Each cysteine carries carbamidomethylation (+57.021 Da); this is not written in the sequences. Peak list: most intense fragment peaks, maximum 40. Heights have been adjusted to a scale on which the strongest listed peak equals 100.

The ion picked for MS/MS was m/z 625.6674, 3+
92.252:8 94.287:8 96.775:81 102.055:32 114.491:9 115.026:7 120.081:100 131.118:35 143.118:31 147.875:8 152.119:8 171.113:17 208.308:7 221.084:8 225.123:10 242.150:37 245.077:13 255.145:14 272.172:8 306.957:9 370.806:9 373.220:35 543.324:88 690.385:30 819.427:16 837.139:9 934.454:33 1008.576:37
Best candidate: GLVTTQELVDEFGITPR
How sure: fairly high, 90%
Other possibilities: n/a
Modified residues: none; Elemental formula: C83H135N21O28; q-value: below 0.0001; Protein match: Uncharacterized HTH-type transcriptional regulator YtzE (ytzE, O32067); Protein positions: 23-39; Observed mass: 1873.980 Da; Residues whose order the peaks leave open: G1-L2, V3-V9, G13-I14, P16-R17
Annotation:
| m/z | ion |
|---|---|
| 120.081 | imm. F |
| 543.324 | y5 |
| 373.220 | y3 |
| 934.454 | y8 |
| 102.055 | imm. E |
| 143.118 | a2 |
| 690.385 | y6 |
| 171.113 | b2 |
| 819.427 | y7 |
| 255.145 | y2-NH3 |
| 245.077 | int(DE) |
| 272.172 | y2 |

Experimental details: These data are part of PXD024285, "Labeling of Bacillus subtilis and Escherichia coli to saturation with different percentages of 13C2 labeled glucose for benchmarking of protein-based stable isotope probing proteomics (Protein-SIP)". The study covers Escherichia coli and Bacillus subtilis subsp. subtilis 6051-HGW. Proteins were cut into peptides with trypsin. Recorded with HCD fragmentation (instrument: Q Exactive Plus).